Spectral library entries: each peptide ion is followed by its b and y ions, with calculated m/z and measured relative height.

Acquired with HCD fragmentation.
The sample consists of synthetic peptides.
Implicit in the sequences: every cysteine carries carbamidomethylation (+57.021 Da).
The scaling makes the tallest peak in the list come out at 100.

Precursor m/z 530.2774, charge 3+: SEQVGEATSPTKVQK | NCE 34
147.113 : 52 y1,
217.082 : 80 b2,
275.171 : 17 y2,
345.140 : 56 b3,
350.721 : 35 y6^2,
374.240 : 11 y3,
394.237 : 19 y7^2,
444.209 : 10 b4,
444.761 : 9 y8^2,
480.280 : 38 y9^2,
573.312 : 100 y11^2,
622.846 : 48 y12^2,
686.875 : 20 y13^2,
700.435 : 85 y6,
787.467 : 41 y7,
888.515 : 32 y8,
959.552 : 13 y9,
1145.616 : 16 y11

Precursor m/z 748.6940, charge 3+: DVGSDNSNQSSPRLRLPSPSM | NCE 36
150.058 : 9 y1,
215.103 : 33 b2,
237.090 : 8 y2,
272.124 : 12 b3,
334.143 : 15 y3,
359.156 : 2 b4,
421.175 : 1 y4,
518.228 : 5 y5,
577.329 : 5 y10^2,
620.845 : 6 y11^2,
631.312 : 3 y6,
664.361 : 10 y12^2,
728.390 : 11 y13^2,
785.412 : 16 y14^2,
787.413 : 1 y7,
828.928 : 26 y15^2,
885.949 : 42 y16^2,
900.497 : 2 y8,
912.453 : 2 b17^2,
943.463 : 23 y17^2,
986.979 : 18 y18^2,
1015.490 : 100 y19^2

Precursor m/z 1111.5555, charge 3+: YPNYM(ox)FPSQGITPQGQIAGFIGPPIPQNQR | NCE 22
175.119 : 7 y1,
303.178 : 4 y2,
417.220 : 5 y3,
475.264 : 48 y8^2,
503.775 : 5 y9^2,
560.317 : 4 y10^2,
642.332 : 100 y5,
754.423 : 4 y14^2,
832.333 : 14 b6,
949.521 : 46 y8,
959.518 : 14 y18^2,
1006.543 : 70 y9,
1010.042 : 6 y19^2,
1119.627 : 17 y10,
1144.477 : 4 b9,
1314.582 : 16 b11,
1323.717 : 5 y12,
1324.701 : 11 y25^2,
1394.754 : 10 y13,
1415.630 : 23 b12

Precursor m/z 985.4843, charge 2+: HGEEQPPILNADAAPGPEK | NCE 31
147.113 : 4 y1,
195.088 : 18 b2,
276.155 : 2 y2,
324.130 : 14 b3,
373.208 : 15 y3,
430.230 : 9 y4,
453.173 : 20 b4,
527.282 : 100 y5,
581.231 : 74 b5,
598.320 : 13 y6,
651.310 : 2 b12^2,
669.357 : 13 y7,
678.284 : 7 b6,
695.372 : 12 y14^2,
784.384 : 6 y8,
855.421 : 6 y9,
888.421 : 10 b8,
969.464 : 9 y10,
1001.505 : 7 b9,
1082.548 : 12 y11,
1115.548 : 3 b10,
1186.585 : 3 b11,
1292.684 : 14 y13,
1301.612 : 7 b12,
1372.649 : 9 b13,
1389.737 : 58 y14,
1443.686 : 29 b14,
1597.760 : 2 b16,
1646.838 : 3 y16

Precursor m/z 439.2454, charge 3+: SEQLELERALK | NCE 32
147.113 : 53 y1,
217.082 : 78 b2,
244.171 : 2 y4^2,
260.197 : 11 y2,
308.692 : 8 y5^2,
331.234 : 6 y3,
345.140 : 12 b3,
365.235 : 38 y6^2,
429.756 : 46 y7^2,
458.225 : 2 b4,
486.298 : 90 y8^2,
487.335 : 25 y4,
550.327 : 27 y9^2,
614.848 : 8 y10^2,
616.378 : 53 y5,
729.462 : 87 y6,
858.504 : 100 y7,
971.588 : 25 y8

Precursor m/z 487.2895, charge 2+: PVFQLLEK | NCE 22
147.113 : 8 y1,
197.128 : 46 b2,
276.155 : 6 y2,
344.197 : 5 b3,
389.239 : 4 y3,
472.255 : 3 b4,
502.324 : 4 y4,
585.340 : 4 b5,
630.382 : 8 y5,
698.424 : 5 b6,
777.451 : 100 y6,
827.466 : 6 b7,
876.519 : 18 y7

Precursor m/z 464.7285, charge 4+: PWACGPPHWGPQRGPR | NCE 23
272.172 : 2 y2,
284.139 : 22 b2,
355.176 : 3 b3,
384.217 : 8 y7^2,
428.895 : 10 y11^3,
447.902 : 10 y12^3,
452.200 : 11 b8^2,
477.257 : 30 y8^2,
501.246 : 22 y13^3,
524.925 : 100 y14^3,
545.786 : 10 y9^2,
572.229 : 10 b5,
586.951 : 47 y15^3,
594.313 : 28 y10^2,
642.839 : 7 y11^2,
671.350 : 23 y12^2,
751.365 : 11 y13^2,
786.884 : 6 y14^2

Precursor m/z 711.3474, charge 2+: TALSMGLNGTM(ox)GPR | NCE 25
173.092 : 82 b2,
286.176 : 58 b3,
329.193 : 31 y3,
373.208 : 32 b4,
568.763 : 15 y11^2,
625.305 : 25 y12^2,
634.298 : 28 y6,
748.341 : 44 y7,
788.397 : 17 b8,
861.425 : 21 y8,
918.446 : 100 y9,
1049.487 : 27 y10,
1136.519 : 57 y11

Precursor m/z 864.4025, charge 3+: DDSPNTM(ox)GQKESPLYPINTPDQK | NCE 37
231.061 : 18 b2,
275.171 : 23 y2,
408.217 : 5 y7^2,
456.743 : 18 y8^2,
487.251 : 62 y4,
538.275 : 6 y9^2,
588.299 : 12 y5,
702.342 : 33 y6,
777.272 : 6 b7,
815.426 : 14 y7,
815.428 : 14 y14^2,
912.479 : 100 y8,
1075.542 : 17 y9,
1285.679 : 6 y11

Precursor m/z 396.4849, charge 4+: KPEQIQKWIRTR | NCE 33
175.119 : 22 y1,
216.638 : 1 y3^2,
226.155 : 7 b2,
273.180 : 4 y4^2,
276.167 : 7 y2,
355.198 : 4 b3,
366.219 : 29 y5^2,
367.561 : 2 y8^3,
410.247 : 1 y9^3,
430.267 : 59 y6^2,
432.268 : 2 y3,
453.261 : 3 y10^3,
483.256 : 9 b4,
485.612 : 95 y11^3,
494.296 : 61 y7^2,
545.352 : 3 y4,
550.838 : 42 y8^2,
576.332 : 2 b9^2,
596.340 : 5 b5,
614.867 : 90 y9^2,
679.389 : 100 y10^2,
724.399 : 1 b6,
731.431 : 3 y5,
859.526 : 1 y6,
987.585 : 1 y7

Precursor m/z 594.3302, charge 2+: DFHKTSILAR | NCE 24
175.119 : 14 y1,
359.240 : 3 y3,
400.162 : 46 b3,
463.283 : 100 y8^2,
472.324 : 6 y4,
528.257 : 27 b4,
536.817 : 57 y9^2,
559.356 : 13 y5,
629.304 : 7 b5,
660.404 : 79 y6,
788.499 : 54 y7,
925.558 : 4 y8,
1013.541 : 5 b9